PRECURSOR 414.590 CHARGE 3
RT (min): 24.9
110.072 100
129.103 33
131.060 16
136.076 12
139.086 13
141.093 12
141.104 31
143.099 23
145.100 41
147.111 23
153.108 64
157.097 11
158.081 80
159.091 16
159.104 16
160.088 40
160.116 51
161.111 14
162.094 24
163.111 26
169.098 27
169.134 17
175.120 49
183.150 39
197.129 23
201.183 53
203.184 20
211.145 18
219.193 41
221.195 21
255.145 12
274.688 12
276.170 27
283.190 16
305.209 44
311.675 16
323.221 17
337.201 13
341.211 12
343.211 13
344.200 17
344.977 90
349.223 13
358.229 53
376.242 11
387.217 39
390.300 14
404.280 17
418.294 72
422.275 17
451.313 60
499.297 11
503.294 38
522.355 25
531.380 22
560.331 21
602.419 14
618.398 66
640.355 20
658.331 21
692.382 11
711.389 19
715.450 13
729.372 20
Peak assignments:
m/z 175.120: y1 +R
m/z 503.294: y4 +TQV
m/z 640.355: y5 +H
m/z 711.389: y6 +A
m/z 418.294: b1 +(+304.21)-I
m/z 531.380: b2 +I
m/z 602.419: b3 +A
m/z 311.675: y5-H2O(2+)
m/z 390.300: a1
m/z 110.072: immonium H
Candidates, best first:
1. (+304.21)-IIAHTQVR (0.98)
Modified residues: an iTRAQ 8-plex tag on the N-terminus
Formula: C48[13C]7H96N17[15N]O14
Backbone bonds with an ion: 5 of 7
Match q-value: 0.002
From protein: Ribosomal protein L3 (C7M84_022333, A0A3R7PW55)
Location: 162-169
Observed mass: 1240.748 Da
Stretches of unproven order: T5-V7

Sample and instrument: Derived from Penaeus vannamei. Sample details: material: hepatopancreas; treatment: white spot syndrome virus infection; time: 12 h post infection. Digestion enzyme: trypsin. Mass spectrometer used: Q Exactive HF.